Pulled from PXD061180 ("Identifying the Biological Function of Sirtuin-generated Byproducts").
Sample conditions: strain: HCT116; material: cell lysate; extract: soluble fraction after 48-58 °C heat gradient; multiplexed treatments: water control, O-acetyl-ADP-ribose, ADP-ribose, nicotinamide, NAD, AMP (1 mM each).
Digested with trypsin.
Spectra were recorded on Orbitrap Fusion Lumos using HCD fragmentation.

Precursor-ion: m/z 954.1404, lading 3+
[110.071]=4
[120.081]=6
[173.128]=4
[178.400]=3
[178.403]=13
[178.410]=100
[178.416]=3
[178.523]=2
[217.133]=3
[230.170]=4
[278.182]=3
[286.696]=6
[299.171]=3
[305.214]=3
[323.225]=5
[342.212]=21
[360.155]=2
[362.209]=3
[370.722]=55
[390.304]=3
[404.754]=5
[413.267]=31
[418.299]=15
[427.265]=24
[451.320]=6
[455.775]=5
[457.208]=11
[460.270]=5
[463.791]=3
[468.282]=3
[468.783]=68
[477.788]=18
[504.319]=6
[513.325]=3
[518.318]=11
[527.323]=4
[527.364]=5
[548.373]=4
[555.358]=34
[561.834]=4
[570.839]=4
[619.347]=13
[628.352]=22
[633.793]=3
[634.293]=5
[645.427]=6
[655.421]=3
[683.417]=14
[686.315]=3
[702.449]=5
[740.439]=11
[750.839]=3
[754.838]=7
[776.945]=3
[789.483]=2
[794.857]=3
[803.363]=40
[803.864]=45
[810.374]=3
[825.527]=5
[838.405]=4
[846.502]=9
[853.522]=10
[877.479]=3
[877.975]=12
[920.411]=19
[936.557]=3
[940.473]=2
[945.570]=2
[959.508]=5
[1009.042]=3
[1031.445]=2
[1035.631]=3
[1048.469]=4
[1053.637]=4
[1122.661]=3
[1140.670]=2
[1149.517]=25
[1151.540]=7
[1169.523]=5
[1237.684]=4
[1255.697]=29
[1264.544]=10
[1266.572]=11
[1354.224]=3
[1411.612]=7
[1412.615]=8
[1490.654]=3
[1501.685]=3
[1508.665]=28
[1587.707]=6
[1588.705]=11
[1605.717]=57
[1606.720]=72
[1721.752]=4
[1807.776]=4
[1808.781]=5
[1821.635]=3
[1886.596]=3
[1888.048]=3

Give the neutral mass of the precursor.
A neutral mass of 2859.399 Da follows from (m/z − 1.00728) × 3.

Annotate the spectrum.
110.071 is H immonium, 120.081 is F immonium, 278.182 is b2²⁺, 299.171 is internal QGI, 305.214 is intact tag, 342.212 is b3²⁺, 360.155 is internal PFD, 362.209 is b4-NH3²⁺, 370.722 is b4²⁺, 390.304 is a1, 418.299 is b1, 427.265 is b5²⁺, 457.208 is internal DPPF, 468.783 is b6-H2O²⁺, 477.788 is b6²⁺, 518.318 is b7-H2O²⁺, 527.323 is b7²⁺, 527.364 is a2, 555.358 is b2, 561.834 is b8-H2O²⁺, 570.839 is b8²⁺, 619.347 is b9-H2O²⁺, 628.352 is b9²⁺, 655.421 is a3, 683.417 is b3, 686.315 is internal PPFDTQ, 740.439 is b4, 754.838 is y13²⁺, 794.857 is y14-NH3²⁺, 803.363 is y14²⁺, 803.864 is y14²⁺ M+1, 825.527 is a5, 853.522 is b5, 920.411 is y8, 936.557 is b6-H2O, 1031.445 is y9-NH3, 1035.631 is b7-H2O, 1048.469 is y9, 1053.637 is b7, 1122.661 is b8-H2O, 1140.670 is b8, 1149.517 is y10, 1237.684 is b9-H2O, 1255.697 is b9, 1264.544 is y11, 1411.612 is y12, 1412.615 is y12 M+1, 1490.654 is y13-H2O, 1508.665 is y13, 1587.707 is y14-H2O, 1588.705 is y14-NH3, 1605.717 is y14, 1606.720 is y14 M+1, 1807.776 is y16, 1808.781 is y16 M+1

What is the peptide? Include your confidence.
(+304.21)-LHQGITVSDPPFDTQPRPDDSFS
ID confidence: high
Next best: none found

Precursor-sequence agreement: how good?
Referenced to the computed m/z of 954.1406, the error is -0.2 ppm.